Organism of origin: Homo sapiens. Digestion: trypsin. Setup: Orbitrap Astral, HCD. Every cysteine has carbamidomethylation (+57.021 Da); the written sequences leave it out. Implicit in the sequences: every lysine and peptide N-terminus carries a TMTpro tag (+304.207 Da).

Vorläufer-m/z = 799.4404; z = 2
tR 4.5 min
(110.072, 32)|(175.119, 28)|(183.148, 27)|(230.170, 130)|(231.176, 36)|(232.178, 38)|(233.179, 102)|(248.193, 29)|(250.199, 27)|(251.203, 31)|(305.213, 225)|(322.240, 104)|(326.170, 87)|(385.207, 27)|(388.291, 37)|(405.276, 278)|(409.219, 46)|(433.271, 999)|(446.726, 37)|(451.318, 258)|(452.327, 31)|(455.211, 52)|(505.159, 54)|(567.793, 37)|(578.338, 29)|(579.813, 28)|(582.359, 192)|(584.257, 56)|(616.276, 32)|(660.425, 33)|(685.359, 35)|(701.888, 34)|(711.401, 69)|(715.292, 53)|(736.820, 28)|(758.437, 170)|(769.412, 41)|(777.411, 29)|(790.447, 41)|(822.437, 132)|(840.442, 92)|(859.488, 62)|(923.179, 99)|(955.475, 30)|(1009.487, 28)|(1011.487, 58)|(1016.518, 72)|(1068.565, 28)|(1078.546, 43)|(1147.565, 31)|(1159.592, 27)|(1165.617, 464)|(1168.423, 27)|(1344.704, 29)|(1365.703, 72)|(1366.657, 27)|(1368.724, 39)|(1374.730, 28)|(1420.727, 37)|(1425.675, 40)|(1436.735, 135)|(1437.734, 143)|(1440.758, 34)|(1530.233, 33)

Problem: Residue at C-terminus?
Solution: K, that is, lysine.

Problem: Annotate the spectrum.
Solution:
m/z 305.213: tag ion
m/z 326.170: internal PLD
m/z 405.276: a1
m/z 433.271: b1
m/z 451.318: y1
m/z 455.211: internal PLDE
m/z 505.159: internal DEEM
m/z 582.359: y2
m/z 584.257: internal PLDEE
m/z 711.401: y3
m/z 715.292: internal PLDEEM
m/z 758.437: b4
m/z 790.447: prec-H2O++
m/z 822.437: y4-H2O
m/z 840.442: y4
m/z 955.475: y5
m/z 1016.518: b6
m/z 1068.565: y6
m/z 1147.565: b7
m/z 1165.617: y7

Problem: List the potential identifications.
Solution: {"QPLDEEMK": 0.99}

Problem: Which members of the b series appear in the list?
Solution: b1, b4, b6 and b7.